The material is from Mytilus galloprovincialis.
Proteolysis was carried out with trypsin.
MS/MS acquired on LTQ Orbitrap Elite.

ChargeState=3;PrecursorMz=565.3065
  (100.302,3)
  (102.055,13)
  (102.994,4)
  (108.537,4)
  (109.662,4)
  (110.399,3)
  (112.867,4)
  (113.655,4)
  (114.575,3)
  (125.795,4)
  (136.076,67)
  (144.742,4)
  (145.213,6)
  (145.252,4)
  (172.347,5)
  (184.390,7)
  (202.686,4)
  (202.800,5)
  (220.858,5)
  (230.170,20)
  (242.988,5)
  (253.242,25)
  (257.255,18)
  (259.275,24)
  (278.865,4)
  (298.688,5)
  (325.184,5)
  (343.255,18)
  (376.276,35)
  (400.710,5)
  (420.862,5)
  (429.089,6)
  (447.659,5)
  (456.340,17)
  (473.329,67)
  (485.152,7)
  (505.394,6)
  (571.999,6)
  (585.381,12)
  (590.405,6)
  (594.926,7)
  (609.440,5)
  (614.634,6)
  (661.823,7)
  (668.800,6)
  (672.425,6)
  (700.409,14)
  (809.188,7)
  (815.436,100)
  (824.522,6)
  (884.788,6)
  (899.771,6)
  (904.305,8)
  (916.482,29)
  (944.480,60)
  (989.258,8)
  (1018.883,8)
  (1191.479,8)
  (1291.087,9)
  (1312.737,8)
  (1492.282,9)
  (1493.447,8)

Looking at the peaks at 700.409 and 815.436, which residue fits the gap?
Observed difference: 115.027. Matching residue: aspartate (D). Residue mass: 115.027.

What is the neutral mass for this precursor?
With 1.00728 as the proton mass, (m/z − 1.00728) × 3 = 1692.898 Da.

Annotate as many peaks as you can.
815.436 b5
473.329 y2
136.076 imm(Y)
944.480 b6
376.276 y1
916.482 a6
230.170 intact tag
343.255 b1
456.340 b2
700.409 b4
102.055 imm(E)
585.381 b3

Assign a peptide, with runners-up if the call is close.
[TMT6plex]-IIEDDEYNPK[TMT6plex] (near certain)